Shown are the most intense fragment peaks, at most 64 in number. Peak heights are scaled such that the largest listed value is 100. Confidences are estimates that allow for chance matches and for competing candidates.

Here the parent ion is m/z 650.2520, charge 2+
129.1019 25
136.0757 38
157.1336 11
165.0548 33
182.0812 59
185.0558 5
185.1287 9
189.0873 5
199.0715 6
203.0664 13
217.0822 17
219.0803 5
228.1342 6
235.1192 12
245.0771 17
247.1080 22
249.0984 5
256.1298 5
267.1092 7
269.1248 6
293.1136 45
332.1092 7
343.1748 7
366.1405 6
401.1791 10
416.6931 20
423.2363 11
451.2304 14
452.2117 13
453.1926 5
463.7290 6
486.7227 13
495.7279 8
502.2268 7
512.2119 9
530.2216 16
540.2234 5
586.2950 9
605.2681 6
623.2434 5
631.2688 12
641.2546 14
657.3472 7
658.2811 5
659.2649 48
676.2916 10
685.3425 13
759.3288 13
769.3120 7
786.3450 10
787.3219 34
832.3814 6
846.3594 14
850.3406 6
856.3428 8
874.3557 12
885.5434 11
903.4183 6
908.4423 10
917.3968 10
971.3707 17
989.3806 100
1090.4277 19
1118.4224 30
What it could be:
  ERDEEQSDEY - very high, 99%
Mods: none
Elemental formula: C51H74N14O26
Calculated monoisotopic mass: 1298.4899 Da
Error: -0.3 ppm
Matched intensity: 59%
Bonds covered: 7 of 9
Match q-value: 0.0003
Protein match: Vitellogenin-2 (vit-2, P05690)
Location: 1493-1502
Neutral mass: 1298.489 Da
Fragment annotation: 182.0812 (y1); 401.1791 (b3); 530.2216 (b4); 659.2649 (b5); 787.3219 (b6); 874.3557 (b7); 989.3806 (b8); 1118.4224 (b9); 293.1136 (y2-H2O); 269.1248 (b2-NH3); 512.2119 (b4-H2O); 769.3120 (b6-H2O); 856.3428 (b7-H2O); 971.3707 (b8-H2O); 502.2268 (a4); 631.2688 (a5); 759.3288 (a6); 846.3594 (a7); 1090.4277 (a9); 185.0558 (SD-H2O internal); 203.0664 (SD internal); 217.0822 (DE-CO internal); 245.0771 (DE internal); 332.1092 (SDE internal); 136.0757 (imm Y)

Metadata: Taxonomy: Caenorhabditis elegans. Sample details: strain: syp-4::ha(ie29); gfp::cosa-1(meIs8); genotype: HA-tagged SYP-4, GFP-tagged COSA-1; material: meiotic nuclei from germline; time: young adult (48 hours after L1); medium: peptone-enriched nematode growth medium with E. coli OP50; treatment: bait: anti-HA antibody (SYP-4::HA); extract: anti-HA immunoprecipitation, in-gel digestion. Digested with chymotrypsin.